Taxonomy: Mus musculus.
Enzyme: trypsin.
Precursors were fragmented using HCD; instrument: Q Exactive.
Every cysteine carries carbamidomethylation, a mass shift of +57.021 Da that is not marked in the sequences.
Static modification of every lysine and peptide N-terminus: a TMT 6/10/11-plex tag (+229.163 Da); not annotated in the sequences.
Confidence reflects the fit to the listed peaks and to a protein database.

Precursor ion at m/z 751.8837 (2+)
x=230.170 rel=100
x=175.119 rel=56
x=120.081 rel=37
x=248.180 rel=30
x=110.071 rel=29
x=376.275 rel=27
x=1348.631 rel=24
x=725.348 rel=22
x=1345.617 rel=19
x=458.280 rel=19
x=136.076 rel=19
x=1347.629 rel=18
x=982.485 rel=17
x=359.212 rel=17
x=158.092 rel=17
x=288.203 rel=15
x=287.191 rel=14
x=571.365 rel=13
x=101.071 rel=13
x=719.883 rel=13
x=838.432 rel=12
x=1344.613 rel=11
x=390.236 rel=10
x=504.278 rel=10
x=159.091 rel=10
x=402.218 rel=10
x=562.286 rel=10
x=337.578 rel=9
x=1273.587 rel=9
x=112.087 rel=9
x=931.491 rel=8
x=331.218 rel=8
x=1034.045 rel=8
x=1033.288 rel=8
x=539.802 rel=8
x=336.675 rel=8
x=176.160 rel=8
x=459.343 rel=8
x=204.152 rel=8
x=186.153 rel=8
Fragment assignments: y1 (175.119) | b1 (287.191) | b4 (562.286) | b5 (725.348) | b6 (838.432) | b8 (982.485) | y1-NH3 (158.092) | a2 (390.236) | immonium Q (101.071) | immonium R-NH3 (112.087) | immonium F (120.081) | immonium Y (136.076) | intact tag (230.170)
Possible peptides:
  GMSGYLSGFQAR, probability 99%
Modifications: only the fixed ones
Molecular formula: C63[13C]4H104N17[15N]O19S
Precursor error: -1.5 ppm
Explained intensity: 48%
Backbone bonds with an ion: 6 of 11
Neutral mass: 1501.753 Da